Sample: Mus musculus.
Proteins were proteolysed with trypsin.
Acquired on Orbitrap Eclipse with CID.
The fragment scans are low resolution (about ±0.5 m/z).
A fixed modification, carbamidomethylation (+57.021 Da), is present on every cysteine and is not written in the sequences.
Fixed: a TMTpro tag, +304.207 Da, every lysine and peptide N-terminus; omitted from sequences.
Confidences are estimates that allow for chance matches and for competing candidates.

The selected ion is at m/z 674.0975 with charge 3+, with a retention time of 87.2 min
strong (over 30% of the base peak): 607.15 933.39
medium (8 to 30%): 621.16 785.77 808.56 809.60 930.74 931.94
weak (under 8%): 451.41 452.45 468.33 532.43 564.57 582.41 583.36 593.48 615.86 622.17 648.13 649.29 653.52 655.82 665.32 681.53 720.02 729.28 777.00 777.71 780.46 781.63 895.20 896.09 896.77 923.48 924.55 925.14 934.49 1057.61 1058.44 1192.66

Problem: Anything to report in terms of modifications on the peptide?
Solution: No, nothing to report.

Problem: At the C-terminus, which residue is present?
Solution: Residue: lysine (K).

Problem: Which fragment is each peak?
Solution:
- 451.41: y1
- 452.45: y1 iso1
- 468.33: b1
- 564.57: y2
- 582.41: b2
- 607.15: b5^2+
- 621.16: y5^2+
- 653.52: a3
- 729.28: b7^2+
- 780.46: b4
- 781.63: b4 iso1
- 785.77: b8^2+
- 808.56: y4
- 809.60: y4 iso1

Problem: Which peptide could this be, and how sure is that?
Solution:
1. YNVVKPFLK (confidence 0.99)